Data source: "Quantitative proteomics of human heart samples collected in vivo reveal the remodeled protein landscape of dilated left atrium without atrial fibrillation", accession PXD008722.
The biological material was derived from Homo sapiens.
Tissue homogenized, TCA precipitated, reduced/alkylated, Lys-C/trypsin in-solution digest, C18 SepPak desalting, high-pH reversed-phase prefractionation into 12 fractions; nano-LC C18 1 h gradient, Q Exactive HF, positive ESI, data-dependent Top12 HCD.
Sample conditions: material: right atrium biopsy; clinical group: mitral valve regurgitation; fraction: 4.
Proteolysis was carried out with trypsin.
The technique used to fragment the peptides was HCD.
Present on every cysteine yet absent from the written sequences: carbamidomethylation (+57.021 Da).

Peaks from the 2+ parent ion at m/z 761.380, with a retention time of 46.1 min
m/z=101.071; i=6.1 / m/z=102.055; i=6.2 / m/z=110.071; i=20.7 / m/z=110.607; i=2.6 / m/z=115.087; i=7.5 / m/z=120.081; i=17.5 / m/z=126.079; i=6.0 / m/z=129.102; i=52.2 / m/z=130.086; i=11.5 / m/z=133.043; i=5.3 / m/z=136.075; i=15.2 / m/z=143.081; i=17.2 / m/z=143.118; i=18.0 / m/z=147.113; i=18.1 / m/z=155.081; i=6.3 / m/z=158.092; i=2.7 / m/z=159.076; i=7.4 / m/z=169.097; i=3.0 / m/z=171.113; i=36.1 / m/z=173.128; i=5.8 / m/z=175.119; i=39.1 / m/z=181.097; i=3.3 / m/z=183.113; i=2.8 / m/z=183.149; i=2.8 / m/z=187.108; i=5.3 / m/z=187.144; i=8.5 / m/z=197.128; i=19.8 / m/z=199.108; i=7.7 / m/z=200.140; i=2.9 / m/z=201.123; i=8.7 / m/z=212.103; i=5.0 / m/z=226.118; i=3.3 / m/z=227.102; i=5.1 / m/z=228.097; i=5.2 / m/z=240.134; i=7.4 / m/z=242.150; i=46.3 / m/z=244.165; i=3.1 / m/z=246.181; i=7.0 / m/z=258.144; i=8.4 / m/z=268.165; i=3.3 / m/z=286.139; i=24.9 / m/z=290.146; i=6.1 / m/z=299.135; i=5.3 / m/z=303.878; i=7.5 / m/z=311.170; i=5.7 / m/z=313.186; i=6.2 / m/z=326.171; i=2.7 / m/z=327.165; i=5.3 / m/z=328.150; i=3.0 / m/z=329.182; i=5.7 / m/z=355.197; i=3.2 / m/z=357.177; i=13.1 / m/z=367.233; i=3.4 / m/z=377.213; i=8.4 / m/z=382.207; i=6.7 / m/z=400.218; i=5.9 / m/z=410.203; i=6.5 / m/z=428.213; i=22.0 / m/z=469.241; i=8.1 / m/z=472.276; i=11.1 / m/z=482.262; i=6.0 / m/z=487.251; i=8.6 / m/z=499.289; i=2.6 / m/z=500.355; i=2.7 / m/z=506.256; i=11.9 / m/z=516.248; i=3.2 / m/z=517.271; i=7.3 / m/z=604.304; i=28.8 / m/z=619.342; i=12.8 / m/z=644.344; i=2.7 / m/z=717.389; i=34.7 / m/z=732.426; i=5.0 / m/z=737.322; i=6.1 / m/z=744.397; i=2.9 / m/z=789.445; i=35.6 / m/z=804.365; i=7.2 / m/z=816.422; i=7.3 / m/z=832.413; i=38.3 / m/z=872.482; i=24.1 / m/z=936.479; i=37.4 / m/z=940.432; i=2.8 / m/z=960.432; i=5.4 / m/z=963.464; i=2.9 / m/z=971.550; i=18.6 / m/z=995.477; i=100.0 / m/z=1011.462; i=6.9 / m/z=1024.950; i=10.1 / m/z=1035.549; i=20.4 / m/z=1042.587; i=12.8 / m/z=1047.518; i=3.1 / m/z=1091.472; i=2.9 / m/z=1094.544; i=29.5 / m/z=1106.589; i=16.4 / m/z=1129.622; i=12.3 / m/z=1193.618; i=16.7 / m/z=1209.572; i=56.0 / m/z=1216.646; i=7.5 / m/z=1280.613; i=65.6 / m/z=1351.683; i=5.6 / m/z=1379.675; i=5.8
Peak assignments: {"y1": 175.119, "y2": 290.146, "y4": 517.271, "y5": 604.304, "y6": 717.389, "y7": 832.413, "y8": 995.477, "y9": 1094.544, "y10": 1209.572, "y11": 1280.613, "y12": 1379.675, "b2": 143.081, "b3": 242.150, "b4": 313.186, "b5": 428.213, "y1-NH3": 158.092, "b5-H2O": 410.203, "a2": 115.087, "a5": 400.218, "AV-CO internal": 143.118, "AV internal": 171.113, "IS-CO internal": 173.128, "IS-H2O internal": 183.113, "IS internal": 201.123, "VAD internal": 286.139, "AVAD internal": 357.177, "imm. Y": 136.075}
ID: AAVADVYDISNIDR
Estimated probability: 0.99
Also possible: none close
Formula: C65H104N18O24
Calculated mass: 1520.7471 Da
Share of listed intensity explained: 50%
Bond coverage: 11 of 13